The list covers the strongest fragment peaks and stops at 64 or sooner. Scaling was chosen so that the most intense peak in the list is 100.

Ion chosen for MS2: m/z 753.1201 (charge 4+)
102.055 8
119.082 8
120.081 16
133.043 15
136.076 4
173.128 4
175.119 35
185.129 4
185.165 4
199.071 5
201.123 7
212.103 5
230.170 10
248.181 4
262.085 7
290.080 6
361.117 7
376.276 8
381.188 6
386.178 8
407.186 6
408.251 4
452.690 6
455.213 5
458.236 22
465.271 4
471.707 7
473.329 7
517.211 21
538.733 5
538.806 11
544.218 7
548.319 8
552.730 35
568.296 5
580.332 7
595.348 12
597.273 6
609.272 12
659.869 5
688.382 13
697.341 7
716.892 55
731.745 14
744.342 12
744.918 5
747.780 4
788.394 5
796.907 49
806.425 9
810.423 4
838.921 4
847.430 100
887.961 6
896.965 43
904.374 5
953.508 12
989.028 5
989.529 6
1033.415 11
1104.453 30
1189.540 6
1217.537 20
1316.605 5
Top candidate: NDRPNFC(+57.02)EALVTC(+57.02)GGELFNK(+229.16)PADR
Confidence: high
Close rivals: none
Modified residues: carbamidomethylation on C7, carbamidomethylation on C13 and a TMT 6/10/11-plex tag on K20 | Mass error: +2.6 ppm | Share of listed intensity explained: 83% | Cleavages seen: 18 of 23 | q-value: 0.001 | Precursor neutral mass: 3008.451 Da
Fragment annotation: y1 = 175.119, y4 = 458.236, y5++ = 408.251, y6++ = 465.271, y7++ = 538.806, y8++ = 595.348, y9++ = 659.869, y10++ = 688.382, y11++ = 716.892, y12++ = 796.907, y13++ = 847.430, y14++ = 896.965, y15++ = 953.508, y16++ = 989.028, b3 = 386.178, b5 = 597.273, b6 = 744.342, b7 = 904.374, b7++ = 452.690, b8 = 1033.415, b8++ = 517.211, b9 = 1104.453, b9++ = 552.730, b10 = 1217.537, b10++ = 609.272, b11 = 1316.605, y12-NH3++ = 788.394, y13-NH3++ = 838.921, y14-H2O++ = 887.961, b9-NH3++ = 544.218, a10 = 1189.540, internal VT-CO = 173.128, internal AL = 185.129, internal VT = 201.123, internal PN = 212.103, internal TC(+57.02) = 262.085, internal C(+57.02)E = 290.080, internal C(+57.02)EA = 361.117, E immonium = 102.055, F immonium = 120.081, C(cam) immonium = 133.043, whole tag = 230.170, y16++ iso1 = 989.529

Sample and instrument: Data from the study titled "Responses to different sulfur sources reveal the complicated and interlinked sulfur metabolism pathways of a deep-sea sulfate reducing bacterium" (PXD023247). This one is from Oceanidesulfovibrio marinus. Experimental condition: run type: fraction series; strain: CS1; material: cells. Enzyme used for proteolysis: trypsin. MS instrument: Q Exactive Plus | fragmentation: HCD.